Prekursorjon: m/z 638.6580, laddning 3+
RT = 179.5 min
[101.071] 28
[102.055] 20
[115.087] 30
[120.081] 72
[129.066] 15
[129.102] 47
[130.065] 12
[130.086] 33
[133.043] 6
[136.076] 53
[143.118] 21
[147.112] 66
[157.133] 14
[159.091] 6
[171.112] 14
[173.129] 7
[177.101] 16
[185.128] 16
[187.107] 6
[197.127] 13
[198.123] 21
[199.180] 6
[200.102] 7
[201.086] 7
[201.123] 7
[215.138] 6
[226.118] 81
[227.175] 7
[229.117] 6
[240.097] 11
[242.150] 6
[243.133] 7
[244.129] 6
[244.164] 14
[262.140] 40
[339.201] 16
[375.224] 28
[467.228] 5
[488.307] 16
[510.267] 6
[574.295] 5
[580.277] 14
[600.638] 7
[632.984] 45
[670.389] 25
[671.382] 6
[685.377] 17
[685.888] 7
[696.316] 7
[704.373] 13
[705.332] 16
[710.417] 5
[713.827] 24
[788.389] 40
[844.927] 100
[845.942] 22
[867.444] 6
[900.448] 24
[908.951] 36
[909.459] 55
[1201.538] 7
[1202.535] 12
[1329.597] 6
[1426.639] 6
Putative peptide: PQLFEREFYSEILDK
P(correct): 0.99
Could also be: n/a
Calculated monoisotopic mass: 1912.9571 Da | Cleavages seen: 10 of 14 | From protein: Large ribosomal subunit protein bL28m (MRPL28, Q13084) | Protein positions: 107-121 | Organism: Homo sapiens | Observed mass: 1912.952 Da | Residues whose order the peaks leave open: F4-E7, S10-E11
Explained peaks:
Q immonium	101.071
E immonium	102.055
F immonium	120.081
y1-H2O	129.102
y1-NH3	130.086
Y immonium	136.076
y1	147.112
a2	198.123
int. IL-CO	199.180
int. LD-CO	201.123
int. EI-CO	215.138
b2	226.118
int. IL	227.175
int. LD	229.117
int. QL	242.150
int. EI	243.133
y2-H2O	244.129
y2	262.140
b3	339.201
y3	375.224
y4	488.307
precursor-NH3^3+	632.984
y6	704.373
b11-NH3^2+	705.332
b11^2+	713.827
y12^2+	788.389
y13^2+	844.927
y7	867.444
b7	900.448
y14^2+	908.951
y14^2+ isotope	909.459
b11	1426.639

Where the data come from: Taxon: Homo sapiens. Conditions of this sample: material: colorectal tissue, microdissected cells (FFPE); clinical group: normal mucosa. Proteins were digested with trypsin. Spectra were acquired by HCD fragmentation.